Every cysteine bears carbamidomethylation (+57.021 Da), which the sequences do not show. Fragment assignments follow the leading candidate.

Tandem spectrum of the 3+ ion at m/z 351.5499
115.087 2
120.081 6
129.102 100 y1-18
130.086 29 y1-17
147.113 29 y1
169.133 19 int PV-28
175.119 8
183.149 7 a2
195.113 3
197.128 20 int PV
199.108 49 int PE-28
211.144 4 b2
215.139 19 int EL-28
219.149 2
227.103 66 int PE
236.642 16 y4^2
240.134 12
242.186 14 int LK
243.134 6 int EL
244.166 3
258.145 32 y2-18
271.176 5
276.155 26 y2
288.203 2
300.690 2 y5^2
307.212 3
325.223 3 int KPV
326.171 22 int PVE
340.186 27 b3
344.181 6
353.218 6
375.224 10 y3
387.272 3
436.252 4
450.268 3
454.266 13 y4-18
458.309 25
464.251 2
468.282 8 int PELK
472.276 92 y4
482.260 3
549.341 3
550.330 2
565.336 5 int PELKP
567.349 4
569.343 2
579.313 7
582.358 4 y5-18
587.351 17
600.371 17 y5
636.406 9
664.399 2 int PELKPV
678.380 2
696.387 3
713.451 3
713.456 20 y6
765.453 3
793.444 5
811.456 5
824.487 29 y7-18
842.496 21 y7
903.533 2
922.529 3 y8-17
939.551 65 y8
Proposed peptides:
#1 LPELKPVEK | 99%
Calculated mass: 1051.6277 Da | Matched intensity: 82% | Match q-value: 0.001 | Stretches of unproven order: none

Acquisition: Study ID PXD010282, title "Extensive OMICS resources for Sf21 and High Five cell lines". The study covers Spodoptera frugiperda and Trichoplusia ni. The digestion used trypsin. Charge deconvolution was applied to those fragments whose charge was readable.